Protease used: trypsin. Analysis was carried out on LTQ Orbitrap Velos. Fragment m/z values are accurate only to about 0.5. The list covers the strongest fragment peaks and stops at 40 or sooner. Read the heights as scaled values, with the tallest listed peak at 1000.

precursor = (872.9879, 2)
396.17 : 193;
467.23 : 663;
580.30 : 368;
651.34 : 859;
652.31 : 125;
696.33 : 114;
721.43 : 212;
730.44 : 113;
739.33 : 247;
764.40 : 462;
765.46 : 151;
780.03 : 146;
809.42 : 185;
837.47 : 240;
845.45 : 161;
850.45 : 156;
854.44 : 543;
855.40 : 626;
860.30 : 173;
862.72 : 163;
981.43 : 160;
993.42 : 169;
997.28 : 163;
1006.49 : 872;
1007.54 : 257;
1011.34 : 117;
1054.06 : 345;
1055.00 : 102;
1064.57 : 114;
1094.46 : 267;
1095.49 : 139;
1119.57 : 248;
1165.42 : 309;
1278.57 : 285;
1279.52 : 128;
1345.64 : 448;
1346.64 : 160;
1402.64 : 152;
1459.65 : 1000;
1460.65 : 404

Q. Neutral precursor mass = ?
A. It comes to 1743.961 Da, via (m/z − 1.00728) × 2.

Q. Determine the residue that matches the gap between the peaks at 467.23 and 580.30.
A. Measured gap 113.07 versus residue mass 113.08: a match to leucine or isoleucine (L/I).

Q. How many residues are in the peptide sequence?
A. Length: 17 residues.

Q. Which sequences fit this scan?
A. WVGGPEIELIAIATGGR(+6)
Probability: 99%
Other candidates: none

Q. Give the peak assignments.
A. 396.17 y4; 467.23 y5; 580.30 y6; 651.34 y7; 652.31 y7 M+1; 721.43 y15-H2O++ or b7-H2O; 730.44 y15++; 739.33 b7; 764.40 y8; 765.46 y8 M+1; 780.03 y16++; 981.43 b9; 1006.49 y10; 1007.54 y10 M+1; 1094.46 b10; 1095.49 b10 M+1; 1119.57 y11; 1165.42 b11; 1278.57 b12; 1279.52 b12 M+1; 1345.64 y13; 1346.64 y13 M+1; 1402.64 y14; 1459.65 y15; 1460.65 y15 M+1